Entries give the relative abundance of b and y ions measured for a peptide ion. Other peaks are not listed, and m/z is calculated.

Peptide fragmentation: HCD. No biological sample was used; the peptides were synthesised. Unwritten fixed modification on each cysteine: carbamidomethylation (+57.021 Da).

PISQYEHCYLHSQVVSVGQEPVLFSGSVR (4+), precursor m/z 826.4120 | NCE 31
<pre>
175.12|215 "y1"
211.14|88 "b2"
298.18|31 "b3"
326.67|9 "y6^2"
418.24|268 "y4"
426.23|45 "b4"
428.20|11 "b7^2"
481.28|489 "y9^2"
505.27|494 "y5"
548.58|93 "b13^3"
581.60|44 "b14^3"
589.30|35 "b5"
609.83|4 "y11^2"
614.63|27 "b15^3"
643.64|47 "b16^3"
652.34|855 "y6"
695.67|10 "b18^3"
714.82|47 "b11^2"
718.34|83 "b6"
738.35|33 "b19^3"
758.34|101 "b12^2"
765.43|733 "y7"
781.37|46 "b20^3"
813.72|10 "b21^3"
822.37|174 "b13^2"
830.46|7 "y16^2"
855.40|81 "b7"
862.44|3 "y23^3"
864.49|206 "y8"
871.90|327 "b14^2"
905.45|4 "y24^3"
921.44|377 "b15^2"
961.55|999 "y9"
962.47|3 "b25^3"
964.95|333 "b16^2"
981.48|5 "b26^3"
1002.49|22 "y26^3"
1014.49|71 "b17^2"
1015.43|3 "b8"
1043.00|156 "b18^2"
1043.51|244 "b28^3"
1090.59|117 "y10"
1107.03|164 "b19^2"
1171.55|308 "b20^2"
1178.49|20 "b9"
1218.65|12 "y11"
1220.07|5 "b21^2"
1224.62|7 "y22^2"
1269.61|32 "b22^2"
1275.67|14 "y12"
1291.58|95 "b10"
1428.64|60 "b11"
1515.67|17 "b12"
1560.84|7 "y15"
1643.73|9 "b13"
1742.80|35 "b14"
1841.86|16 "b15"
1928.90|3 "b16"
</pre>

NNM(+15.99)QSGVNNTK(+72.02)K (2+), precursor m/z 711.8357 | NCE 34
<pre>
229.09|668 "b2"
376.13|476 "b3"
832.45|999 "y7"
919.48|654 "y8"
</pre>

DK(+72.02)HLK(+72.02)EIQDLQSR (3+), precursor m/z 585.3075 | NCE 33
<pre>
175.12|999 "y1"
262.15|170 "y2"
383.71|84 "b5^2"
390.21|191 "y3"
448.23|182 "b6^2"
453.21|329 "b3"
503.29|478 "y4"
566.29|138 "b4"
618.32|759 "y5"
626.31|75 "b9^2"
746.38|668 "y6"
766.41|404 "b5"
859.46|97 "y7"
895.45|660 "b6"
988.51|75 "y8"
1008.54|137 "b7"
</pre>

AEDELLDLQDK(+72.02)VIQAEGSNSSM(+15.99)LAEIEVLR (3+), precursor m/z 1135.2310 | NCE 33
<pre>
175.12|999 "y1"
316.11|319 "b3"
387.27|296 "y3"
516.31|389 "y4"
558.24|547 "b5"
629.40|701 "y5"
671.32|310 "b6"
758.44|446 "y6"
829.48|656 "y7"
899.44|396 "b8"
942.56|334 "y8"
1176.63|355 "y10"
</pre>

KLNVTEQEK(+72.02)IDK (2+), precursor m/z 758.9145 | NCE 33
<pre>
147.11|999 "y1"
242.19|428 "b2"
262.14|947 "y2"
343.20|197 "b6^2"
356.23|152 "b3"
375.22|457 "y3"
455.30|425 "b4"
575.34|563 "y4"
685.39|163 "b6"
704.38|318 "y5"
942.49|127 "b8"
961.48|337 "y7"
1062.53|126 "y8"
1275.64|156 "y10"
</pre>

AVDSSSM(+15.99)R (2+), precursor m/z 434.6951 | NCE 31
<pre>
171.11|455 "b2"
175.12|58 "y1"
286.14|96 "b3"
292.13|4 "y5^2"
322.15|31 "y2"
373.17|38 "b4"
399.18|10 "y7^2"
409.19|75 "y3"
496.22|158 "y4"
583.25|321 "y5"
698.28|999 "y6"
797.35|23 "y7"
</pre>

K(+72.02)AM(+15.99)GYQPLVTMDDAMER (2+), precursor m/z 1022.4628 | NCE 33
<pre>
175.12|306 "y1"
272.16|124 "b2"
419.20|111 "b3"
476.22|50 "b4"
506.24|185 "y4"
621.27|142 "y5"
639.28|96 "b5"
639.30|96 "y11^2"
736.29|56 "y6"
867.33|68 "y7"
968.38|274 "y8"
1067.45|115 "y9"
1180.53|64 "y10"
1277.59|999 "y11"
1405.65|185 "y12"
1625.73|108 "y14"
</pre>